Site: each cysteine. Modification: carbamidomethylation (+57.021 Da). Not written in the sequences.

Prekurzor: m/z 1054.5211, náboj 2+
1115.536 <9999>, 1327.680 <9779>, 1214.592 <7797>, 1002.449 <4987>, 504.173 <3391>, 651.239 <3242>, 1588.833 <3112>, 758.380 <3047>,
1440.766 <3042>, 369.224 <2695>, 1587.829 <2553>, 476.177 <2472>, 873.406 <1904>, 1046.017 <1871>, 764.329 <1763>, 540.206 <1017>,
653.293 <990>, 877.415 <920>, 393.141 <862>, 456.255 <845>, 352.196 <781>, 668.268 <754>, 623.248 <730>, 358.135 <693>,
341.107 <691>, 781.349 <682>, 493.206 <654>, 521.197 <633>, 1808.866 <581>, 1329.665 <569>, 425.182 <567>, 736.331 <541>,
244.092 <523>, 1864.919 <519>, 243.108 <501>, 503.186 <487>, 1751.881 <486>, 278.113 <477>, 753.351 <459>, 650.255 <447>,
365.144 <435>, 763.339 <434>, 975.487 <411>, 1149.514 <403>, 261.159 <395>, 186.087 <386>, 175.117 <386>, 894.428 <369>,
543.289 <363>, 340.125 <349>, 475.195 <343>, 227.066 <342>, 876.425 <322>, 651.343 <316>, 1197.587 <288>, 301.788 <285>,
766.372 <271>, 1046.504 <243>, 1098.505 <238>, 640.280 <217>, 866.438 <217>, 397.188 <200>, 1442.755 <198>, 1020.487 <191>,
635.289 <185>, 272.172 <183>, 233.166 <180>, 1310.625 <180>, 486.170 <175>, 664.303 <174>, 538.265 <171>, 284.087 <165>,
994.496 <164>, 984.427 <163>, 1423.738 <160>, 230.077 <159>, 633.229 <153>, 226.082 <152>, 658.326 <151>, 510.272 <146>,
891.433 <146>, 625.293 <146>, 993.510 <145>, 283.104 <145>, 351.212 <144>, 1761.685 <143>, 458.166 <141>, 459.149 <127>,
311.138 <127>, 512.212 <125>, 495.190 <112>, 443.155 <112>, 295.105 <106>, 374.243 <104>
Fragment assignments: 175.117 (y1+ +R), 272.172 (y2+ +P), 369.224 (y3+ +P), 456.255 (y4+ +S), 543.289 (y5+ +S), 758.380 (y7+ +TN), 873.406 (y8+ +D), 1002.449 (y9+ +E), 1115.536 (y10+ +I), 1214.592 (y11+ +V), 1327.680 (y12+ +L), 1440.766 (y13+ +I), 1587.829 (y14+ +F), 1864.919 (y17+ +GGY), 244.092 (b2+ +QD), 358.135 (b4+ +GG), 521.197 (b5+ +Y), 668.268 (b6+ +F), 781.349 (b7+ +I), 894.428 (b8+ +L), 993.510 (b9+ +V), 351.212 (y3-H2O+), 352.196 (y3-NH3+), 984.427 (y9-H2O+), 493.206 (y9-NH3++), 1098.505 (y10-NH3+), 1197.587 (y11-NH3+), 1423.738 (y13-NH3+), 226.082 (b2-H2O+), 227.066 (b2-NH3+), 283.104 (b3-H2O+), 284.087 (b3-NH3+), 340.125 (b4-H2O+), 341.107 (b4-NH3+), 503.186 (b5-H2O+), 504.173 (b5-NH3+), 650.255 (b6-H2O+), 651.239 (b6-NH3+), 763.339 (b7-H2O+), 764.329 (b7-NH3+), 876.425 (b8-H2O+), 877.415 (b8-NH3+), 975.487 (b9-H2O+), 753.351 (a7+), 866.438 (a8+), 1046.017 (p-NH3++), 230.077 (int(DGG)), 233.166 (int(FI-CO)), 261.159 (int(FI)), 278.113 (int(GGY)), 311.138 (int(YF)), 374.243 (int(FIL)), 393.141 (int(DGGY)), 425.182 (int(GGYF)), 1588.833 (y14+ iso1)
Ranking: {"QDGGYFILVIEDTNSSPPR": "99%"}
Modified residues: none; Elemental formula: C93H142N24O32; Precursor mass error: +2.6 ppm; Protein match: Glucosamine 6-phosphate N-acetyltransferase (SMACR_06815, A0A8S8ZI87); Protein positions: 67-85; Neutral mass: 2107.028 Da
Likely interfering peptide: ANGVPLFSSHMIDLSEESVEENIETCVR, charge 3, m/z 1054.83; its peaks: 186.087 (b2+), 243.108 (b3+), 664.303 (y5+), 891.433 (y7+), 1149.514 (y9+)

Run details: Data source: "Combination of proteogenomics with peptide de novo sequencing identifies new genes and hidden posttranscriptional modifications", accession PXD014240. Derived from Sordaria macrospora. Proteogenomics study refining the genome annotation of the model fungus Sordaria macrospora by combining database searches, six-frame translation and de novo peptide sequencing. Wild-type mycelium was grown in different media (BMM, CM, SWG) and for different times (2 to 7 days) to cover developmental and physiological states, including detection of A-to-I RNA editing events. The sample: strain: R19027 (wild type); genotype: wild type; genome: PRJNA391581; material: mycelium; time: 7 days; medium: BMM liquid medium; method: trypsin digestion, pH 8. The proteins were cleaved with trypsin.